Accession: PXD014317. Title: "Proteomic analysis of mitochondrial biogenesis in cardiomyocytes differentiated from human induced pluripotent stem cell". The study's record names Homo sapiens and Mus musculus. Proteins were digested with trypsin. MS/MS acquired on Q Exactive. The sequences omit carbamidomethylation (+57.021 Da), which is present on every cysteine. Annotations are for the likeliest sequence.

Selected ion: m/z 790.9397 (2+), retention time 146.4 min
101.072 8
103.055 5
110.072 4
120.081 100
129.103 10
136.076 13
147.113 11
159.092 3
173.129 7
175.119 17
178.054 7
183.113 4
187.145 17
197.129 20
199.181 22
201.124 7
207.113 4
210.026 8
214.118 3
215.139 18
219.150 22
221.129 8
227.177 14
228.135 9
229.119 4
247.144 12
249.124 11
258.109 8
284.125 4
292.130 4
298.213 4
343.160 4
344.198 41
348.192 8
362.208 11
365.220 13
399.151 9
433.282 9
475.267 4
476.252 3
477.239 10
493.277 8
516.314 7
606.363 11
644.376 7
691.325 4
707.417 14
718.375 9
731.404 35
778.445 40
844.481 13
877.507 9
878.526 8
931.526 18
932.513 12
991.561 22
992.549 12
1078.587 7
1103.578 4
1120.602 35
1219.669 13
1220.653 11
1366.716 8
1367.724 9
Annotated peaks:
101.072,immonium Q
120.081,immonium F
129.103,y1-18
147.113,y1
187.145,a2
197.129,b2-18
201.124,y2-17
214.118,internal-NV
215.139,b2
219.150,internal-FV-28
221.129,internal-TF-28
229.119,internal-VE
247.144,internal-FV
249.124,internal-TF
343.160,internal-VEN
344.198,b3-18
348.192,y3-17
362.208,b3
365.220,y3
475.267,y4-18
476.252,y4-17
477.239,internal-TFVE
493.277,y4
606.363,y5
707.417,y6
778.445,y7
877.507,y8
991.561,y9
1103.578,y10-17
1120.602,y10
1219.669,y11
Possible identities: {"ITFVENVATLQFAK": "99%"}
Monoisotopic mass: 1579.8610 Da; Precursor error: +2.4 ppm; Share of listed intensity explained: 62%; Protein match: Titin (TTN, Q8WZ42); Observed mass: 1579.865 Da; Residues whose order the peaks leave open: I1-T2, F12-A13
Probably mixed in: LIAYQEPADDSSFSLSQEVLR, 3+, precursor 790.06. Ions: y1 175.119, b2 227.177, b3 298.213, y4 516.314, y5 644.376, b6 718.375, y6 731.404, y8 931.526, y9 1078.587